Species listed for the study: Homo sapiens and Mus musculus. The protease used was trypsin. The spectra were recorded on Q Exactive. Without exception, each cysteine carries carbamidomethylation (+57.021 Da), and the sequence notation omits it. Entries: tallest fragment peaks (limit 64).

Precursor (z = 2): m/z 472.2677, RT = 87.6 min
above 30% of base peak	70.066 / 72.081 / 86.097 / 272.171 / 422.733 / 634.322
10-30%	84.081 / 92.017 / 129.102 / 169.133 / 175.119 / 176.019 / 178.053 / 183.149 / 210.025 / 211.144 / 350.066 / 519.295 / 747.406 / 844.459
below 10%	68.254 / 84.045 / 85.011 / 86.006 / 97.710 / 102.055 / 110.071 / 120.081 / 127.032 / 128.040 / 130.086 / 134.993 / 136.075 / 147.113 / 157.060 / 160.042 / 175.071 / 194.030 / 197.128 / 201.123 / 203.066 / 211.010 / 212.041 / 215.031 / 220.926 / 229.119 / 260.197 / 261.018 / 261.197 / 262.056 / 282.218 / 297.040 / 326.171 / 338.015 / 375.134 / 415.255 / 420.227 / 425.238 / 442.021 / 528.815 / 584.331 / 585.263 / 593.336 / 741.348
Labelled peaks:
147.113: y1 +K
260.197: y2 +L
420.227: y3 +C
519.295: y4 +V
634.322: y5 +D
747.406: y6 +L
844.459: y7 +P
422.733: y7++
197.128: b2 +VP
425.238: b4 +LD
129.102: y1-H2O
130.086: y1-NH3
169.133: a2
282.218: a3
183.149: PL-CO internal
201.123: LD-CO internal
211.144: PL internal
229.119: LD internal
326.171: PLD internal
375.134: DVC internal
70.066: immonium P
72.081: immonium V
84.081: immonium K-NH3
86.097: immonium L/I
Matches: {"VPLDVCLK": "confident"}
Theoretical neutral mass: 942.5208 Da
Error: +0.0 ppm
Explained intensity: 64%
Bonds covered: 7 of 7
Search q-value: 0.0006
Neutral mass: 942.521 Da